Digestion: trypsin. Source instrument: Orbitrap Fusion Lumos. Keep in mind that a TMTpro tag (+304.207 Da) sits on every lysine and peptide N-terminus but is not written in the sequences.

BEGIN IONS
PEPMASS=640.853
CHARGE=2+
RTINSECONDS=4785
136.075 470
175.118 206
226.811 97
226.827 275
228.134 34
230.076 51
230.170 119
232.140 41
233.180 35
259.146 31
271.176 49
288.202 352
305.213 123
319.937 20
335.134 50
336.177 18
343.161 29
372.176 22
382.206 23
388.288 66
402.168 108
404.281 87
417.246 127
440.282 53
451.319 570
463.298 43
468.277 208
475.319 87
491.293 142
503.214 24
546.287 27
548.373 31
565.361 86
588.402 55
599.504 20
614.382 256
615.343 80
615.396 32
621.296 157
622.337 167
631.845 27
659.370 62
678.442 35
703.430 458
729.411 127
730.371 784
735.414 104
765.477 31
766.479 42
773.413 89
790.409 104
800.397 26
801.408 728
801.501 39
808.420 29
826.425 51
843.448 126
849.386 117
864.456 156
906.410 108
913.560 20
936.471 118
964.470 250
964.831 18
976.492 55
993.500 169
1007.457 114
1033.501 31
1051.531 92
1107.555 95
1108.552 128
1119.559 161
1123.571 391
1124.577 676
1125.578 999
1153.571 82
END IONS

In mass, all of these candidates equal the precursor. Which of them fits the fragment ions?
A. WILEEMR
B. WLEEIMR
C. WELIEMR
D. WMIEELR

D, namely WMIEELR.

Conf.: 99%
Ions assigned:
y1	175.12
y2-NH3	271.18
y2	288.20
cleaved tag	305.21
y3	417.25
a1	463.30
b1	491.29
y4	546.29
b2	622.34
precursor-H2O^2	631.85
y5	659.37
b3	735.41
y6	790.41
b4	864.46
b5	993.50
Another precursor seems to contribute: YFDAYLNDYK, charge 3, m/z 640.67; its peaks: y1 451.32, y2 614.38, b2 615.34, y3 729.41, b3 730.37, b4 801.41, y4 843.45, b5 964.47